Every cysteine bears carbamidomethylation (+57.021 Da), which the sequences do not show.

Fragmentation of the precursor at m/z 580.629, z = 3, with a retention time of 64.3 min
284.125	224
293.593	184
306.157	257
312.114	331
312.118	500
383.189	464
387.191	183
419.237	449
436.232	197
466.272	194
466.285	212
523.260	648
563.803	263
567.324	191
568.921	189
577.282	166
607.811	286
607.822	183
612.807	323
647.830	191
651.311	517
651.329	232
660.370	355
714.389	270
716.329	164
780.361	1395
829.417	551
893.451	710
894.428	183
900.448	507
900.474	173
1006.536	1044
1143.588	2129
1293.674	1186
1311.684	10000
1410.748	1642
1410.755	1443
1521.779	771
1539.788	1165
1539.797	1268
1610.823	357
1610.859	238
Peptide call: EAEVPAHLLEQSFNR
How sure: 99%
Modifications: none
Elemental formula: C76H118N22O25
Calculated monoisotopic mass: 1738.8638 Da
Bond coverage: 12 of 14
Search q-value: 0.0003
Order taken from the database: F13-R15
Peak identities:
| m/z | ion |
|---|---|
| 436.23 | y3 |
| 523.26 | y4 |
| 651.33 | y5 |
| 780.36 | y6 |
| 893.45 | y7 |
| 1006.54 | y8 |
| 1143.59 | y9 |
| 607.82 | y10^2 |
| 1311.68 | y11 |
| 1410.75 | y12 |
| 1539.79 | y13 |
| 1610.82 | y14 |
| 1293.67 | y11-18 |
| 647.83 | y11-17^2 |
| 1521.78 | y13-18 |
| 312.12 | b3-18 |
| 716.33 | b7-18 |
| 829.42 | b8-18 |
| 306.16 | PAH internal |

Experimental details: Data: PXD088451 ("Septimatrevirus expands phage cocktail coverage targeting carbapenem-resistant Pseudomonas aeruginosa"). Proteolysis: trypsin. Instrument used: timsTOF HT.